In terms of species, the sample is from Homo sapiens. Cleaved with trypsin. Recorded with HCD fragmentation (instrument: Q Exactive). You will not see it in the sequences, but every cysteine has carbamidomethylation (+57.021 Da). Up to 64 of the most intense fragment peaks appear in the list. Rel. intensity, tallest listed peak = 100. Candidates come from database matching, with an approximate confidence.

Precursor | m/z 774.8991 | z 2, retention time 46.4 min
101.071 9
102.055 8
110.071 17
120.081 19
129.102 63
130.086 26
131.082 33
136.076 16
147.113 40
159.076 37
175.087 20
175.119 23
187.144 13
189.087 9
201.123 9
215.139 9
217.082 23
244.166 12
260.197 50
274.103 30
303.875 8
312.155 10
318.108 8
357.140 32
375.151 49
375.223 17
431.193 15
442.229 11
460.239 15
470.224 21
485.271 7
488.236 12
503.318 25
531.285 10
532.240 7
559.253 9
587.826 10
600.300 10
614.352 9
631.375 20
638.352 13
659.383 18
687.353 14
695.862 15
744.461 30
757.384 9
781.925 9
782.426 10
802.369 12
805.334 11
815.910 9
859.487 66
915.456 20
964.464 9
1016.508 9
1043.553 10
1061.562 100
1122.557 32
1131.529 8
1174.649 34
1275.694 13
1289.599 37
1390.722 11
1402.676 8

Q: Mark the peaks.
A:
m/z 147.113: y_1+ +K
m/z 260.197: y_2+ +L
m/z 375.223: y_3+ +D
m/z 503.318: y_4+ +K
m/z 631.375: y_5+ +Q
m/z 744.461: y_6+ +I
m/z 859.487: y_7+ +D
m/z 1061.562: y_8+ +W[+15.9949]
m/z 531.285: y_8++
m/z 1174.649: y_9+ +L
m/z 587.826: y_9++
m/z 1275.694: y_10+ +T
m/z 638.352: y_10++
m/z 1390.722: y_11+ +D
m/z 695.862: y_11++
m/z 159.076: b_2+ +SA
m/z 274.103: b_3+ +D
m/z 375.151: b_4+ +T
m/z 488.236: b_5+ +L
m/z 805.334: b_7+ +W[+15.9949]D
m/z 1289.599: b_11+
m/z 1402.676: b_12+ +L
m/z 129.102: y_1-H2O+
m/z 130.086: y_1-NH3+
m/z 614.352: y_5-NH3+
m/z 1043.553: y_8-H2O+
m/z 687.353: y_11-NH3++
m/z 357.140: b_4-H2O+
m/z 470.224: b_5-H2O+
m/z 131.082: a_2+
m/z 460.239: a_5+
m/z 187.144: internal TL-CO
m/z 189.087: internal DT-CO
m/z 215.139: internal TL
m/z 217.082: internal DT
m/z 318.108: internal W[+15.9949]D
m/z 431.193: internal LW[+15.9949]D
m/z 485.271: internal DIQK
m/z 532.240: internal DTLW[+15.9949]
m/z 559.253: internal W[+15.9949]DIQ
m/z 101.071: immonium Q

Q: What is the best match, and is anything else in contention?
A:
  SADTLW[+15.9949]DIQKDLK, fairly high

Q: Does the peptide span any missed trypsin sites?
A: 1 missed, following K10.

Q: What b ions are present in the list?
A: b2, b3, b4, b5, b7, b11 and b12.